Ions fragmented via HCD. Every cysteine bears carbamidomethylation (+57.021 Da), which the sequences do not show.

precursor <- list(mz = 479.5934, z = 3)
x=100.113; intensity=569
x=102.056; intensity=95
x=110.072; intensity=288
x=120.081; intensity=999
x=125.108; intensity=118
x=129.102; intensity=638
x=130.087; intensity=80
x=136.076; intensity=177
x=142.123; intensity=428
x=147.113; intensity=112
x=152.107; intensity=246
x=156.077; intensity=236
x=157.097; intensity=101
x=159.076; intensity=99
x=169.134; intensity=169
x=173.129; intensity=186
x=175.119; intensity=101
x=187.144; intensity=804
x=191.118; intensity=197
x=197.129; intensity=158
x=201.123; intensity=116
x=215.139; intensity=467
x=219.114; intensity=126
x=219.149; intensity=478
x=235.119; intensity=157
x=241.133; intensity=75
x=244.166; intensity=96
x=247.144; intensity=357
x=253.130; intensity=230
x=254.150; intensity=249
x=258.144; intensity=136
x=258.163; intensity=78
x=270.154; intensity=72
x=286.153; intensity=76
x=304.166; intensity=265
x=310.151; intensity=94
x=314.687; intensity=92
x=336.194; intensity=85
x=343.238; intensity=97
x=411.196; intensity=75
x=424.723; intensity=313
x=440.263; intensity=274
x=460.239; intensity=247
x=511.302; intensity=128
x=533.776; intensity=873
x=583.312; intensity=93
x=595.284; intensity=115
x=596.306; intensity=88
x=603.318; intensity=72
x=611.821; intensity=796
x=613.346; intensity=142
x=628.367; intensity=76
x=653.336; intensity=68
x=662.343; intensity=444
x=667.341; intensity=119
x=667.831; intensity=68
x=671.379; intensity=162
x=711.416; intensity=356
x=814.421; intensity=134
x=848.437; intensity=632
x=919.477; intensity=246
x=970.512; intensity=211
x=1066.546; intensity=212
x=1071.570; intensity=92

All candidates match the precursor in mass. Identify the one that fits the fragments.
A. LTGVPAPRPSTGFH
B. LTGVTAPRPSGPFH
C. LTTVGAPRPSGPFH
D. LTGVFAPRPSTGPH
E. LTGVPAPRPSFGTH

D - LTGVFAPRPSTGPH. The counts of b and y ions that match are 7 for A, 7 for B, 4 for C, 15 for D and 7 for E.

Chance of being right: 0.99
Matched peaks:
m/z 110.072: imm. H
m/z 120.081: imm. F
m/z 129.102: GV-CO internal
m/z 156.077: y1
m/z 157.097: GV internal
m/z 159.076: TG internal
m/z 187.144: a2
m/z 191.118: FA-CO internal
m/z 197.129: b2-H2O
m/z 215.139: b2
m/z 219.114: FA internal
m/z 219.149: VF-CO internal
m/z 235.119: y2-H2O
m/z 244.166: a3
m/z 247.144: VF internal
m/z 253.130: y2
m/z 254.150: b3-H2O
m/z 258.144: TGV internal
m/z 304.166: GVF internal
m/z 310.151: y3
m/z 411.196: y4
m/z 424.723: y8^2+
m/z 460.239: y9^2+
m/z 533.776: y10^2+
m/z 583.312: y11^2+
m/z 595.284: y6
m/z 611.821: y12^2+
m/z 653.336: y13-H2O^2+
m/z 662.343: y13^2+
m/z 848.437: y8
m/z 919.477: y9
m/z 1066.546: y10